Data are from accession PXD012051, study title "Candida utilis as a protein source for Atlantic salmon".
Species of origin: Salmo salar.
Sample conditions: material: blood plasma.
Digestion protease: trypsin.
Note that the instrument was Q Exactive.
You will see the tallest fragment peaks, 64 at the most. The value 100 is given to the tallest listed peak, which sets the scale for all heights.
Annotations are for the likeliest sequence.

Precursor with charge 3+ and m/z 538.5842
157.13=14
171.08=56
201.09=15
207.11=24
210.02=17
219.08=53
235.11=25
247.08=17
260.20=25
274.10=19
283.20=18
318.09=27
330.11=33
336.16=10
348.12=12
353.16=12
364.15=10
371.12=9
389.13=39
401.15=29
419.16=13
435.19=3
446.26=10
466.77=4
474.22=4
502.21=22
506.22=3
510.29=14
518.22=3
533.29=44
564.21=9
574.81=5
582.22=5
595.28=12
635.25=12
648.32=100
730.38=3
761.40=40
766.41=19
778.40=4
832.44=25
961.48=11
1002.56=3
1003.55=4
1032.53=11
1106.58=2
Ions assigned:
int. AE 201.09
int. AY-CO 207.11
a2 219.08
int. AY 235.11
b2 247.08
y2 260.20
int. SDA 274.10
int. DSD 318.09
b3-H2O 330.11
int. TAY 336.16
b3 348.12
int. YAE 364.15
int. DSDA 389.13
b4-H2O 401.15
b4 419.16
int. AYAE 435.19
y4 446.26
y5 533.29
b5-H2O 564.21
b5 582.22
b6-H2O 635.25
y6 648.32
y7 761.40
y8 832.44
y9 961.48
y10 1032.53
Putative IDs:
#1 DMTAYAEALDSDALK (prob. 0.99)
Calculated monoisotopic mass: 1612.7291 Da | Explained intensity: 73% | Bonds covered: 11 of 14 | Order taken from the database: D1-M2, D12-A13, L14-K15